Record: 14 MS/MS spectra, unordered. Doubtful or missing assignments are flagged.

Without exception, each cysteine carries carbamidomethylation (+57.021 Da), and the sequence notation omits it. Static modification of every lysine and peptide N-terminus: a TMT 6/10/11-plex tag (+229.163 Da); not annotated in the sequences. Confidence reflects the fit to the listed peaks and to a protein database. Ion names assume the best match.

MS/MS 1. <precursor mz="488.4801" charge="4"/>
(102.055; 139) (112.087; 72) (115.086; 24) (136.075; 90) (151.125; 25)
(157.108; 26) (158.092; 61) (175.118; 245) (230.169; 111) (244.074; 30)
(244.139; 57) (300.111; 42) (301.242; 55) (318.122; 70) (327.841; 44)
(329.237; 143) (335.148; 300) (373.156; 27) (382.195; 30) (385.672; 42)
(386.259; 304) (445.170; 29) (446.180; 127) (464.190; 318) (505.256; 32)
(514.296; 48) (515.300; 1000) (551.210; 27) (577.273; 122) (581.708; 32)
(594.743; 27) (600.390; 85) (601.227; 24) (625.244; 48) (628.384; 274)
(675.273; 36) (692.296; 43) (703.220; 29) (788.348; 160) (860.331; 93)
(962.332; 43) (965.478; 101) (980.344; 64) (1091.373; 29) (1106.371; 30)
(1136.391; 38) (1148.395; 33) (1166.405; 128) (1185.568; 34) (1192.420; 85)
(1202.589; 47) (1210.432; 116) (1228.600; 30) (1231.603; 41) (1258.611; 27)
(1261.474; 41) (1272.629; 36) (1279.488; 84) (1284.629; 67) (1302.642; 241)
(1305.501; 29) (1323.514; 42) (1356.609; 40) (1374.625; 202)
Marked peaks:
175.12  y1
335.15  y2
464.19  y3
577.27  y4
692.30  y5
1210.43  y9
1323.51  y10
329.24  b1
386.26  b2
515.30  b3
628.38  b4
1374.63  b10
157.11  y1-H2O
158.09  y1-NH3
318.12  y2-NH3
446.18  y3-H2O
675.27  y5-NH3
1091.37  y8-H2O
1192.42  y9-H2O
1305.50  y10-H2O
1356.61  b10-H2O
301.24  a1
600.39  a4
102.06  imm E
112.09  imm R-NH3
136.08  imm Y
230.17  whole tag
Peptide call: VGELLTEYSDIECR and a calcium ion in place of two protons (+37.947 Da), position not fixed by the fragments
Conf.: fairly high, 90%
Protein match: Uncharacterized protein (NEMVEDRAFT_v1g160673, A7RMS6)
Neutral mass: 1949.891 Da

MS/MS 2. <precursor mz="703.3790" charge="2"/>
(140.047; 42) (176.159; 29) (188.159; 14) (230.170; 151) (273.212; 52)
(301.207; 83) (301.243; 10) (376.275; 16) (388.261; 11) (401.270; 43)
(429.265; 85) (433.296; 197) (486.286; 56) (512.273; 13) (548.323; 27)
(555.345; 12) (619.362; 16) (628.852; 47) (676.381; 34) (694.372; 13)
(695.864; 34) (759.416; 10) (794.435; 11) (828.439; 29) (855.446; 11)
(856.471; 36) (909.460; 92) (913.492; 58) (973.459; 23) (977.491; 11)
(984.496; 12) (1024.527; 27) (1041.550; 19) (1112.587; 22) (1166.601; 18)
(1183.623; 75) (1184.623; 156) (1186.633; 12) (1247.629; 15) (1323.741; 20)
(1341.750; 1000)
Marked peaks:
376.28  y1
433.30  y2
548.32  y3
619.36  y4
676.38  y5
977.49  y8
301.21  b1
429.27  b2
486.29  b3
973.46  b8
759.42  y6-CH4SO
856.47  y7-CH4SO
913.49  y8-CH4SO
1041.55  y9-CH4SO
794.44  b7-CH4SO
909.46  b8-CH4SO
273.21  a1
401.27  a2
694.37  parent-H2O 2+
230.17  whole tag
Peptide call: AQGPM(ox)GADGK
Conf.: medium, 80%
Next best: AQGP(ox)MGADGK - very low, 15%
The peaks do not settle the modification site.
Protein match: Fibrillar collagen NC1 domain-containing protein (NEMVEDRAFT_v1g205652, A7S288)
Neutral mass: 1404.743 Da

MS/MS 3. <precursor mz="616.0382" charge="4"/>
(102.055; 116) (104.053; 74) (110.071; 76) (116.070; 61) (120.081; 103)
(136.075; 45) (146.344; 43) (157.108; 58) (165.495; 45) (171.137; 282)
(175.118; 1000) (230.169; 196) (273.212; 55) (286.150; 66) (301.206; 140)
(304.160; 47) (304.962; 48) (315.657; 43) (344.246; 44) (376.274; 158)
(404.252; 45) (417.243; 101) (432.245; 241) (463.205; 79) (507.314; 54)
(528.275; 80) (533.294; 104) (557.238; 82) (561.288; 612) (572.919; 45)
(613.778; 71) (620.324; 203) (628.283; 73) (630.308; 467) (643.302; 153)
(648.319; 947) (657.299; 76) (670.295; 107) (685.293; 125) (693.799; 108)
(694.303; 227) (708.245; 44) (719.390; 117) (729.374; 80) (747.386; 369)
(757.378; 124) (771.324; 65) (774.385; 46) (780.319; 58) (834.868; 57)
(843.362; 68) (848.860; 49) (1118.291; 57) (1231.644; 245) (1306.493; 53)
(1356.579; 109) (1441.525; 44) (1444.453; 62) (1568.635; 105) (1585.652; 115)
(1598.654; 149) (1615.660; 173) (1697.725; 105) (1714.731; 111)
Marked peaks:
175.12  y1
304.16  y2
417.24  y3
628.28  y10 2+
693.80  y11 2+
1615.66  y14
1714.73  y15
301.21  b1
432.25  b2
561.29  b3
648.32  b4
747.39  b5
157.11  y1-H2O
286.15  y2-H2O
685.29  y11-NH3 2+
771.32  y13-NH3 2+
1598.65  y14-NH3
1697.73  y15-NH3
848.86  y15-H2O 2+
630.31  b4-H2O
729.37  b5-H2O
273.21  a1
404.25  a2
533.29  a3
620.32  a4
719.39  a5
102.06  imm E
104.05  imm M
136.08  imm Y
230.17  whole tag
Peptide call: AMESVVGGDMPYLSPNELER with a potassium ion in place of a proton (+37.956 Da) (unlocalised)
Conf.: fairly high, 90%
Protein match: GB1/RHD3-type G domain-containing protein (NEMVEDRAFT_v1g99345, A7RZT7)
Neutral mass: 2460.124 Da

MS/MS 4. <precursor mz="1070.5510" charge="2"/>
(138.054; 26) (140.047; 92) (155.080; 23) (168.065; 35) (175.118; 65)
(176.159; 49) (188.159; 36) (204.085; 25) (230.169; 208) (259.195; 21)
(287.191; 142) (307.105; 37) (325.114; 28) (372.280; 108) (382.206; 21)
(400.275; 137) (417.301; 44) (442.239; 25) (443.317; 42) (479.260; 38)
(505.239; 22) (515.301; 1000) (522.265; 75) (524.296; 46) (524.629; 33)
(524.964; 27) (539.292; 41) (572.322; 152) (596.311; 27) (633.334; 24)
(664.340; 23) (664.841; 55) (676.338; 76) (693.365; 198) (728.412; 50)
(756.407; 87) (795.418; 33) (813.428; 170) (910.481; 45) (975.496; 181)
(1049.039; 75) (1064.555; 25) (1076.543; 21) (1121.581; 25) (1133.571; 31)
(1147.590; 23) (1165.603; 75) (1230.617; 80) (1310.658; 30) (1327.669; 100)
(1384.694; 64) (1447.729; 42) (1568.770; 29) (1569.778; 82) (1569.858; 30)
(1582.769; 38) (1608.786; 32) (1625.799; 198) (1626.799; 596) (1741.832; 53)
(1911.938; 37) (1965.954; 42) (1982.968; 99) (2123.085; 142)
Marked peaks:
175.12  y1
442.24  y4
539.29  y5
596.31  y6
693.37  y7
975.50  y10
1076.54  y11
1133.57  y12
1230.62  y13
1327.67  y14
664.34  y14 2+
1384.69  y15
1568.77  y17
1625.80  y18
287.19  b1
400.28  b2
515.30  b3
572.32  b4
756.41  b6
813.43  b7
910.48  b8
1064.56  b10
1165.60  b11
1447.73  b14
522.27  y5-NH3
676.34  y7-NH3
795.42  b7-H2O
1147.59  b11-H2O
259.20  a1
372.28  a2
728.41  a6
155.08  internal GP
230.17  whole tag
Peptide call: GLDGPSGPPGTPGQPGPP(ox)GPR
Conf.: medium, 70%
Next best: other - very low, 30%
Neutral mass: 2139.087 Da

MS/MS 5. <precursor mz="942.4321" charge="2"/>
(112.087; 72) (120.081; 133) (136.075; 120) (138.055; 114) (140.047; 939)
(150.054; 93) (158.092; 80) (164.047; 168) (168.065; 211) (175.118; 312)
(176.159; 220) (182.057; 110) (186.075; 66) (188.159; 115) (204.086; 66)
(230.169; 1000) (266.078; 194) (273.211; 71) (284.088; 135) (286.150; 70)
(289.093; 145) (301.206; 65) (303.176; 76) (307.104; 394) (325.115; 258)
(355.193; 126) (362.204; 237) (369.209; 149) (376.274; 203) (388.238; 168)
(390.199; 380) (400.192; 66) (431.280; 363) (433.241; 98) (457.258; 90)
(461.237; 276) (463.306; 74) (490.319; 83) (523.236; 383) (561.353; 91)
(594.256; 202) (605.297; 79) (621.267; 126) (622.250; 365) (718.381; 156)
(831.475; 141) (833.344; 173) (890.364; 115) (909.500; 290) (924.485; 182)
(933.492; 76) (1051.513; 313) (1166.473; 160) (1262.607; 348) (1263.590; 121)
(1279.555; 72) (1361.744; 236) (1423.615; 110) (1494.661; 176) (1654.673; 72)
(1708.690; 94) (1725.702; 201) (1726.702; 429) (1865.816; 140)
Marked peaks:
175.12  y1
303.18  y2
605.30  y5
718.38  y6
1051.51  y9
1263.59  y11
1423.62  y12
1494.66  y13
390.20  b1
461.24  b2
621.27  b3
833.34  b5
890.36  b6
1166.47  b8
1279.56  b9
158.09  y1-NH3
286.15  y2-NH3
400.19  y3-NH3
362.20  a1
433.24  a2
112.09  imm R-NH3
120.08  imm F
230.17  whole tag
Peptide call: CACPN(deam)GFELSTNQR
Conf.: high, 98%
Theoretical neutral mass: 1882.8505 Da
Protein match: Uncharacterized protein (NEMVEDRAFT_v1g212, A7SBZ1)
Neutral mass: 1882.850 Da
Stretches of unproven order: P4-N5, F7-E8, S10-N12

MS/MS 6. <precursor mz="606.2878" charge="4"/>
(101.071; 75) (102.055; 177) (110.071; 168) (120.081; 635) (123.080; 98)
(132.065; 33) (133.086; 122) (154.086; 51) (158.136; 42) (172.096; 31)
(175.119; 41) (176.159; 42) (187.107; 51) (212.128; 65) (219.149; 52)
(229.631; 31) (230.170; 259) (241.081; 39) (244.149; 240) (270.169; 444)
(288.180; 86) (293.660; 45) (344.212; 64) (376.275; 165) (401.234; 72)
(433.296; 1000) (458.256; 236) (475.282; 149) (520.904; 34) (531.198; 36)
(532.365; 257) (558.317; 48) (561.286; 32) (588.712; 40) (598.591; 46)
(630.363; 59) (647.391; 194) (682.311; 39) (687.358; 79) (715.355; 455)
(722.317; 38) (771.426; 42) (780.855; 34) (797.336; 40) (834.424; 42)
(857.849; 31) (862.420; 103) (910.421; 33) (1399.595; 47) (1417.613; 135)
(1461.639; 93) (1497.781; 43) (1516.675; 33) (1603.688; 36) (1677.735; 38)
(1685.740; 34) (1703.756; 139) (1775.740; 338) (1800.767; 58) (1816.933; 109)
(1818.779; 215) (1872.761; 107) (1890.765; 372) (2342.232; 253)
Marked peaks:
376.28  y1
433.30  y2
532.37  y3
647.39  y4
1461.64  y12
780.86  y13 2+
344.21  b1
401.23  b2
458.26  b3
715.36  b5
862.42  b6
1603.69  b13
1775.74  b15
1890.77  b16
630.36  y4-NH3
722.32  y12-H2O 2+
1872.76  b16-H2O
687.36  a5
834.42  a6
187.11  internal VS
101.07  imm Q
102.06  imm E
120.08  imm F
230.17  whole tag
Peptide call: NGGQEFVSVMTEGGDDVGK with a calcium ion in place of two protons (+37.947 Da) (unlocalised)
Conf.: fairly high, 90%
Protein match: Staphylococcal nuclease domain-containing protein 1 (NEMVEDRAFT_v1g183195, A7RXU0)
Neutral mass: 2421.122 Da

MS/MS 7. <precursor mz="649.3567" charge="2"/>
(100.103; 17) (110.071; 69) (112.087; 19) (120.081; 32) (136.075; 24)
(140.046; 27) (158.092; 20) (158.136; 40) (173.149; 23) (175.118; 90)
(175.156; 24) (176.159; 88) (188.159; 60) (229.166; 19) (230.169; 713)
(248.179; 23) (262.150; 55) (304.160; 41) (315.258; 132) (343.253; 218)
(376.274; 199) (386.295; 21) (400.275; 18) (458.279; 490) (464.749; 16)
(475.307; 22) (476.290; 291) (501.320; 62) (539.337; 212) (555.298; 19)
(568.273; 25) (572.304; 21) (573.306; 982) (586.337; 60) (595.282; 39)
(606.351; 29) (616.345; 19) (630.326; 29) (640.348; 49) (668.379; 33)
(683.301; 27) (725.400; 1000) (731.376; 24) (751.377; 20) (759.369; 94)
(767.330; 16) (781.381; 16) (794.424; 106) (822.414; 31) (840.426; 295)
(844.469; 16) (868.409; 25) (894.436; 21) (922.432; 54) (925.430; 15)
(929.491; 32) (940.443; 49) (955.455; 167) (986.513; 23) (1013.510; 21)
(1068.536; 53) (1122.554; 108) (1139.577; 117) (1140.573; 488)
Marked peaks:
376.27  y1
539.34  y2
668.38  y3
725.40  y4
840.43  y5
955.46  y6
343.25  b1
458.28  b2
573.31  b3
630.33  b4
759.37  b5
922.43  b6
822.41  y5-H2O
555.30  b3-H2O
315.26  a1
731.38  a5
894.44  a6
640.35  parent-H2O 2+
136.08  imm Y
230.17  whole tag
Peptide call: LDN(deam)GEYK
Conf.: high, 99%
Theoretical neutral mass: 1296.6967 Da
Protein match: Glutamate dehydrogenase (NEMVEDRAFT_v1g243194, A7S6F3)
Neutral mass: 1296.699 Da
Stretches of unproven order: none

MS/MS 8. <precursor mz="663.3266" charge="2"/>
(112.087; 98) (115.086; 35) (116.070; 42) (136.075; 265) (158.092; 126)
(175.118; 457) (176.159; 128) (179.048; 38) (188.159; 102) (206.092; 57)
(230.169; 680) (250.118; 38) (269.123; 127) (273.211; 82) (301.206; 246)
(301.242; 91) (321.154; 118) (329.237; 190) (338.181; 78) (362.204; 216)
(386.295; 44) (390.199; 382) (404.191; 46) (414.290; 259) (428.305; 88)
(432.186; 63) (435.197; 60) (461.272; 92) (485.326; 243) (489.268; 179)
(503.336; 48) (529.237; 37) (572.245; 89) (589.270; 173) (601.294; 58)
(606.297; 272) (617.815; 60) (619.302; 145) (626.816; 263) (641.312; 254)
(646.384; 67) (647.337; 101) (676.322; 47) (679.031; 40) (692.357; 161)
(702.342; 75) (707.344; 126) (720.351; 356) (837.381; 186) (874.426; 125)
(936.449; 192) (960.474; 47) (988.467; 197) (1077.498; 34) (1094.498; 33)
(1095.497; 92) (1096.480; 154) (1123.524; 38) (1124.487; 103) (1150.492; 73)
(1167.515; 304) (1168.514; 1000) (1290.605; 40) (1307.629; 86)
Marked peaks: no ion series assigned
Peptide call: unassigned
Neutral mass: 1324.639 Da

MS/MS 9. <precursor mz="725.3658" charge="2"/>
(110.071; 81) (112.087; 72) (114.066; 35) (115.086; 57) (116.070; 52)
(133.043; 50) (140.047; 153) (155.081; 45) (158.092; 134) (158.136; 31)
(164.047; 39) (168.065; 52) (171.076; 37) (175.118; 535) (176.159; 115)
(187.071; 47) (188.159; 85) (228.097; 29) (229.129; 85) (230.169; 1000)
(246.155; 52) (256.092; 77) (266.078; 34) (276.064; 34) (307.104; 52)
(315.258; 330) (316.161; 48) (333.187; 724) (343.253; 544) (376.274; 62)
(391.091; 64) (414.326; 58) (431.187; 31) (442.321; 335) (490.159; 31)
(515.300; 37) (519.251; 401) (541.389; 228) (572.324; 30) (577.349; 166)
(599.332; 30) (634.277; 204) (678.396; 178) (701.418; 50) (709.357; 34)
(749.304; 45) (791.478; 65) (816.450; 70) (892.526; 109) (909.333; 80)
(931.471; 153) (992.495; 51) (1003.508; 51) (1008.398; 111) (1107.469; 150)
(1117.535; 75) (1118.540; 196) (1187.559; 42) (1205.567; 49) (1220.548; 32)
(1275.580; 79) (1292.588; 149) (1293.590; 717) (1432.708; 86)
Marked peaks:
175.12  y1
246.16  y2
333.19  y3
519.25  y5
634.28  y6
749.30  y7
909.33  y8
1008.40  y9
1107.47  y10
343.25  b1
442.32  b2
541.39  b3
701.42  b4
816.45  b5
931.47  b6
1117.54  b8
158.09  y1-NH3
229.13  y2-NH3
316.16  y3-NH3
431.19  y4-NH3
315.26  a1
414.33  a2
187.07  internal DA
276.06  internal CD
391.09  internal CDD
490.16  internal VCDD
112.09  imm R-NH3
133.04  imm C(cam)
230.17  whole tag
Peptide call: IVVCDDADSAR
Conf.: high, 99%
Theoretical neutral mass: 1448.7132 Da
Neutral mass: 1448.717 Da
Stretches of unproven order: A7-D8

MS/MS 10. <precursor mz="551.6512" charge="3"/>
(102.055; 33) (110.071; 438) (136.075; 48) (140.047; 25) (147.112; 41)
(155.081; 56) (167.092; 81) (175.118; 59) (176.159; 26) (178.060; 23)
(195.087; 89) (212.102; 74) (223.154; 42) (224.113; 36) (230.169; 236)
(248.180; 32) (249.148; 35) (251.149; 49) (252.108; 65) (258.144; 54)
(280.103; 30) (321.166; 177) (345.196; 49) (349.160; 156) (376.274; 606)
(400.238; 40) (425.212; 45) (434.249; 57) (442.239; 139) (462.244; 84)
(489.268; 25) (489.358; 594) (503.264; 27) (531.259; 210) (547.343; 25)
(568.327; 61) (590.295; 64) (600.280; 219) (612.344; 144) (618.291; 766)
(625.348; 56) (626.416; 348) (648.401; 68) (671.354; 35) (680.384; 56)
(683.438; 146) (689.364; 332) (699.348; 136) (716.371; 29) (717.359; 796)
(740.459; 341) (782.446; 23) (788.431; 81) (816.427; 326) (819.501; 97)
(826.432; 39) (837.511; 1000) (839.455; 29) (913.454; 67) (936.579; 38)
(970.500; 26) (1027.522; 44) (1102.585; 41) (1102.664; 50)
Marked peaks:
376.27  y1
489.36  y2
626.42  y3
683.44  y4
740.46  y5
837.51  y6
936.58  y7
345.20  b1
531.26  b3
618.29  b4
717.36  b5
816.43  b6
970.50  b8
1027.52  b9
600.28  b4-H2O
699.35  b5-H2O
503.26  a3
590.30  a4
689.36  a5
788.43  a6
155.08  internal PG
167.09  internal GH-CO
195.09  internal GH
212.10  internal PGG
223.15  internal HL-CO
251.15  internal HL
252.11  internal GGH
349.16  internal PGGH
462.24  internal PGGHL
102.06  imm E
110.07  imm H
230.17  whole tag
Peptide call: N(deam)GESVVPGGHLK
Conf.: high, 99%
Theoretical neutral mass: 1651.9299 Da
Protein match: Ig-like domain-containing protein (NEMVEDRAFT_v1g134128, A7SVH6)
Neutral mass: 1651.932 Da
Stretches of unproven order: G2-E3

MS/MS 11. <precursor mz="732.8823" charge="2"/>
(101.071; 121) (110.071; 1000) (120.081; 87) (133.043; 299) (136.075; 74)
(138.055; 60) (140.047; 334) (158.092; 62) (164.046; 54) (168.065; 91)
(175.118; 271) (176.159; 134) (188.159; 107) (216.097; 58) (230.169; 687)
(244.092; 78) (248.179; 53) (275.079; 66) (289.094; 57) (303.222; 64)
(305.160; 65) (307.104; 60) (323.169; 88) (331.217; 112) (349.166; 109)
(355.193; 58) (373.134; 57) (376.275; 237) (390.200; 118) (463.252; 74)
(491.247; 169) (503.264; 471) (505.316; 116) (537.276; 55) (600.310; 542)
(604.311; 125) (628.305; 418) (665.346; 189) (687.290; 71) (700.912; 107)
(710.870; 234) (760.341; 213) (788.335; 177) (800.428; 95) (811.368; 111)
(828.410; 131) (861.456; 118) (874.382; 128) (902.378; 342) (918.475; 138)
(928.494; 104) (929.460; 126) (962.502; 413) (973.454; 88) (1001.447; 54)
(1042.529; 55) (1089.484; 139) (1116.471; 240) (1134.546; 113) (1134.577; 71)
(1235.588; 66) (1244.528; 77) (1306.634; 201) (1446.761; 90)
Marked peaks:
175.12  y1
537.28  y4
861.46  y7
962.50  y8
1134.55  y10
331.22  b1
503.26  b3
604.31  b4
800.43  b6
928.49  b7
1042.53  b8
158.09  y1-NH3
305.16  y2-NH3
303.22  a1
101.07  imm Q
120.08  imm F
230.17  whole tag
Peptide call: TGN(deam)TPVQNTFR
Conf.: high, 99%
Theoretical neutral mass: 1463.7571 Da
Protein match: Peptidase S1 domain-containing protein (NEMVEDRAFT_v1g105779, A7S5Y0)
Neutral mass: 1463.750 Da
Stretches of unproven order: G2-N3, P5-V6, T9-F10

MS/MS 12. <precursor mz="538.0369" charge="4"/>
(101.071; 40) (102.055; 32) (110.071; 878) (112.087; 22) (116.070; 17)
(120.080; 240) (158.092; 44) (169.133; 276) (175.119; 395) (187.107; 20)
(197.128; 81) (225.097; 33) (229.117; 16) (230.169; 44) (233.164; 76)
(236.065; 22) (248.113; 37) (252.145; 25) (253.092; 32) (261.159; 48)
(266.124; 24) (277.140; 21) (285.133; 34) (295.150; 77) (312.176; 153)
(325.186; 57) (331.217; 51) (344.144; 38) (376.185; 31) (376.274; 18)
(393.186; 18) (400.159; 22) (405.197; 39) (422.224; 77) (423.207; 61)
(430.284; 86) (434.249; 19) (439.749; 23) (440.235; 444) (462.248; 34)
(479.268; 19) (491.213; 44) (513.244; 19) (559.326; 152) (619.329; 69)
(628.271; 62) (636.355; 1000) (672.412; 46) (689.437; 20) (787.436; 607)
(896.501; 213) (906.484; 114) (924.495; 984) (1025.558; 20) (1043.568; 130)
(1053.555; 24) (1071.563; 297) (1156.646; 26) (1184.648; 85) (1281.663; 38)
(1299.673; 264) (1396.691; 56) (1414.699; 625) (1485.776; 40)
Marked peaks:
175.12  y1
312.18  y2
440.24  y3
636.36  y5
331.22  b1
430.28  b2
559.33  b3
672.41  b4
787.44  b5
924.50  b6
1071.56  b7
1184.65  b8
1299.67  b9
1414.70  b10
158.09  y1-NH3
295.15  y2-NH3
422.22  y3-H2O
423.21  y3-NH3
619.33  y5-NH3
906.48  b6-H2O
1053.56  b7-H2O
1281.66  b9-H2O
1396.69  b10-H2O
896.50  a6
1043.57  a7
1156.65  a8
169.13  internal VP-CO
197.13  internal VP
225.10  internal DH-CO
229.12  internal VE
233.16  internal FL-CO
253.09  internal DH
261.16  internal FL
266.12  internal QH
285.13  internal HF
325.19  internal PVQ
344.14  internal LN(deam)D
376.19  internal FLN(deam)
400.16  internal DHF
491.21  internal FLN(deam)D
513.24  internal LDHF
101.07  imm Q
102.06  imm E
110.07  imm H
112.09  imm R-NH3
120.08  imm F
230.17  whole tag
Peptide call: TVELDHFLN(deam)DVPVQHR
Conf.: high, 98%
Theoretical neutral mass: 2148.1167 Da
Protein match: Gelsolin-like domain-containing protein (NEMVEDRAFT_v1g98476, A7RZ88)
Neutral mass: 2148.118 Da
Stretches of unproven order: P12-V13

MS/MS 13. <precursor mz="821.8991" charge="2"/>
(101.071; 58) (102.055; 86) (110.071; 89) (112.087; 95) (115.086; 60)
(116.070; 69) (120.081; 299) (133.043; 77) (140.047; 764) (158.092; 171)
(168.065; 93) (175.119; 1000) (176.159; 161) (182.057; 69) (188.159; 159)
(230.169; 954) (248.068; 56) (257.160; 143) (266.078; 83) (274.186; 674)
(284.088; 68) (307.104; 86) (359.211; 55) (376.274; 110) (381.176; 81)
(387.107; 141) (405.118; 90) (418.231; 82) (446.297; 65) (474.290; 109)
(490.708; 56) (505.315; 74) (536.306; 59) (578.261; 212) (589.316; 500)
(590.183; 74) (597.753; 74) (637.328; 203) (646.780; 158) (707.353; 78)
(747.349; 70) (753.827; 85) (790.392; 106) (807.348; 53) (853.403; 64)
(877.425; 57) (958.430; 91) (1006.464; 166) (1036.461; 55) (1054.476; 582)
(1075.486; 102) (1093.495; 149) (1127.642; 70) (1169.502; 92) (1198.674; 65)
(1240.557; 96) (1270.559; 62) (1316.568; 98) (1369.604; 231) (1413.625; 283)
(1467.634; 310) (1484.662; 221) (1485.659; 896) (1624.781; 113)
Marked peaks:
175.12  y1
274.19  y2
637.33  y5
853.40  y7
1054.48  y9
1169.50  y10
1316.57  y11
474.29  b2
589.32  b3
790.39  b5
877.43  b6
1006.46  b7
1093.50  b8
1240.56  b9
1369.60  b10
158.09  y1-NH3
257.16  y2-NH3
1036.46  y9-H2O
1075.49  b8-H2O
446.30  a2
102.06  imm E
112.09  imm R-NH3
120.08  imm F
230.17  whole tag
Peptide call: PFDSNSESFEVR
Conf.: high, 99%
Theoretical neutral mass: 1641.7838 Da
Protein match: Histidine ammonia-lyase (NEMVEDRAFT_v1g160941, A7RNI1)
Neutral mass: 1641.784 Da
Stretches of unproven order: S4-N5

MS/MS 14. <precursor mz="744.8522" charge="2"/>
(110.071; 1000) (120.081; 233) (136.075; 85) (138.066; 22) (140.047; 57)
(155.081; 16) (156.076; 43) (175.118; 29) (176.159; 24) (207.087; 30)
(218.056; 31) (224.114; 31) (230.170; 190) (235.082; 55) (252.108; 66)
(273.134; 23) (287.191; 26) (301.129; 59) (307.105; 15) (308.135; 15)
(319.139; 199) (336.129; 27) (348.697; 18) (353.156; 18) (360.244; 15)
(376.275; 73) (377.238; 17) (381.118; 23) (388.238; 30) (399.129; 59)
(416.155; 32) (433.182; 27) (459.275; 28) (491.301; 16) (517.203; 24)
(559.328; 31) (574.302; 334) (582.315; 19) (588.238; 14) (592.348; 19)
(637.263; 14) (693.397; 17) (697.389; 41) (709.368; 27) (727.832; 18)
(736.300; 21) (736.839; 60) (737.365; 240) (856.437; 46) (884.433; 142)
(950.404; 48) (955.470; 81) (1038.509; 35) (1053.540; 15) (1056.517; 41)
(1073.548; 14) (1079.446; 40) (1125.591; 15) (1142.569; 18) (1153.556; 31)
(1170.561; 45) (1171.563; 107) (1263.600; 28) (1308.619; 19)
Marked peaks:
319.14  y2
433.18  y3
287.19  b1
388.24  b2
459.28  b3
574.30  b4
737.37  b5
884.43  b6
955.47  b7
1056.52  b8
1170.56  b9
301.13  y2-H2O
416.16  y3-NH3
517.20  y4-NH3
588.24  y5-NH3
1038.51  b8-H2O
360.24  a2
709.37  a5
856.44  a6
1142.57  a9
224.11  internal NH-CO
252.11  internal NH
353.16  internal TNH
110.07  imm H
120.08  imm F
136.08  imm Y
230.17  whole tag
Peptide call: GTADYFATNHY
Conf.: high, 99%
Theoretical neutral mass: 1487.6884 Da
Protein match: Beta-glucosidase (NEMVEDRAFT_v1g86012, A7RLI8)
Neutral mass: 1487.690 Da
Stretches of unproven order: H10-Y11

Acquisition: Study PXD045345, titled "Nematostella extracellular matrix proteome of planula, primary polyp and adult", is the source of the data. In terms of species, the sample is from Nematostella vectensis. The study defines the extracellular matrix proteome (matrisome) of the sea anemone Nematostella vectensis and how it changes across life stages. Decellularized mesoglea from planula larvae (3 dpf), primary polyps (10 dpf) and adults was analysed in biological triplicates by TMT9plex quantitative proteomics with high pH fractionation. The sample was digested using trypsin. Spectra were acquired on Q Exactive.